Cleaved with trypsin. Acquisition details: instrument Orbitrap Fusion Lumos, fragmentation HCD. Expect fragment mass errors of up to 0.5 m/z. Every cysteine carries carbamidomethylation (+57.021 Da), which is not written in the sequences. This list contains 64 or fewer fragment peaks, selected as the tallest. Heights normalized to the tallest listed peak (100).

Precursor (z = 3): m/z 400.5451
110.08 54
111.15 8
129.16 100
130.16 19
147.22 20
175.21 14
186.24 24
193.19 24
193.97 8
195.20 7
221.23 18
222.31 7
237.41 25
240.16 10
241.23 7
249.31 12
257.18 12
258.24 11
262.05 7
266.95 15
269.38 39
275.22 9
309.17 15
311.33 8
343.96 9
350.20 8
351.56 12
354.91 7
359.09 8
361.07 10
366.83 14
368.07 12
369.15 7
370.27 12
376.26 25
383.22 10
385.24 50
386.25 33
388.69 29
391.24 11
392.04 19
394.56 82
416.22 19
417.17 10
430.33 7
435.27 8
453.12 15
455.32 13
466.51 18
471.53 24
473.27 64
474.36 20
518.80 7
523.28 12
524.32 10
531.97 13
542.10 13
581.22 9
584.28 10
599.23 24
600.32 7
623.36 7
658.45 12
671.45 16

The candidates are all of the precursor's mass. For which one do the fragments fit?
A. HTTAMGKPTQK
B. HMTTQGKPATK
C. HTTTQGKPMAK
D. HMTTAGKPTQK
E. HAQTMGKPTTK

D
Matched fragment ions of the b and y series: 10 for A, 8 for B, 5 for C, 14 for D and 3 for E.

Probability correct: 99%
Peak annotations:
m/z 110.08: imm(H)
m/z 129.16: y1-H2O
m/z 147.22: y1
m/z 257.18: y2-H2O
m/z 269.38: b2
m/z 275.22: y2
m/z 311.33: y9+++
m/z 370.27: b3
m/z 376.26: y3
m/z 394.56: precursor-H2O+++
m/z 466.51: y9++
m/z 473.27: y4
m/z 474.36: y4 isotope
m/z 531.97: y10++
m/z 599.23: b6
m/z 600.32: b6 isotope
m/z 658.45: y6